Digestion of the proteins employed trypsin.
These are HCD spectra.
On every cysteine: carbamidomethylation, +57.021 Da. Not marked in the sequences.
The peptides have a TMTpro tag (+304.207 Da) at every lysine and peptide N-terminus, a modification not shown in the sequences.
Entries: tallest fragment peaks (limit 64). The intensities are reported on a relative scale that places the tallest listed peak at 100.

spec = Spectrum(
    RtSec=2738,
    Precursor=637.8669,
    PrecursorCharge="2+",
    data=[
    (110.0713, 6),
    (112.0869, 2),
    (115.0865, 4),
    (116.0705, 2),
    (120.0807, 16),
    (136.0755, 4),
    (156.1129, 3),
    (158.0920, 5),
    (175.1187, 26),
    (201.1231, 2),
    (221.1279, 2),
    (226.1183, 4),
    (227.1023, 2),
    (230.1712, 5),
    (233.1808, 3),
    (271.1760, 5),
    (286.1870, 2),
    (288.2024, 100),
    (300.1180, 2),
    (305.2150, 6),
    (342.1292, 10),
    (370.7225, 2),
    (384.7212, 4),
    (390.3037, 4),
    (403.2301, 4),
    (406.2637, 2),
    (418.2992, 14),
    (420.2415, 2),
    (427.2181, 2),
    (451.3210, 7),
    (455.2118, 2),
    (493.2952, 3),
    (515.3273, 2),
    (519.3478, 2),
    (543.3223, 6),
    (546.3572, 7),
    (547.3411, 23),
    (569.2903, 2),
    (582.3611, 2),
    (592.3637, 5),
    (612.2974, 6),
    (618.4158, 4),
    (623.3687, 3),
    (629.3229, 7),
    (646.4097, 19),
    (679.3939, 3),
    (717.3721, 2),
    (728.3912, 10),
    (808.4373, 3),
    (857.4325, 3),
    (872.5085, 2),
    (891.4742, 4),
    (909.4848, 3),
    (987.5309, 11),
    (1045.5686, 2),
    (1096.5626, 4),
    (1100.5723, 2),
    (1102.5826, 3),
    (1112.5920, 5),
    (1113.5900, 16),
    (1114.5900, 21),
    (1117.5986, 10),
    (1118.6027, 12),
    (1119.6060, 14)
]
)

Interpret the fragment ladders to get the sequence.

The precursor, m/z 637.8669 with charge state 2+, has neutral mass 1273.719 Da.

The y ladder begins at 19.018 (water plus a proton) and is read from the C-terminus:
y1 175.1187: +156.1009 = R
y2 288.2024: +113.0837 = L/I
y3 403.2301: +115.0277 = D
y5 629.3229: +226.0928 = a gap that could be E + P
y6 728.3912: +99.0683 = V
y7 857.4325: +129.0413 = E
Last y -> MH+ (whole peptide): 417.29 = L/I with the terminal +304.21

For the b series, read from the N-terminus and start from a proton (1.007):
b1 418.2992: +417.2919 = L/I with the terminal +304.21
b2 547.3411: +129.0419 = E
b3 646.4097: +99.0686 = V
b5 872.5085: +226.0988 = a gap that could be E + P
b6 987.5309: +115.0224 = D
Remainder from the last b ion to MH+ minus water: 269.19 = a gap that could be L/I + R

Sequence with mass gaps: LEV{226.0988}DLR. Each L may be isoleucine.

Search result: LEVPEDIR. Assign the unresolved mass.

226.0988: PE, 226.095 by calculation
Total: 1273.720 Da calculated, 1273.719 Da from the precursor.

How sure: near certain
Identified fragments: 288.2024 -> y2, 175.1187 -> y1, 547.3411 -> b2, 646.4097 -> b3, 418.2992 -> b1, 987.5309 -> b6, 342.1292 -> int PED, 728.3912 -> y6, 629.3229 -> y5, 305.2150 -> intact tag, 612.2974 -> y5-NH3, 271.1760 -> y2-NH3, 158.0920 -> y1-NH3, 618.4158 -> a3, 390.3037 -> a1, 403.2301 -> y3, 857.4325 -> y7, 519.3478 -> a2, 112.0869 -> imm(R-NH3), 455.2118 -> int EVPE, 227.1023 -> int PE, 872.5085 -> b5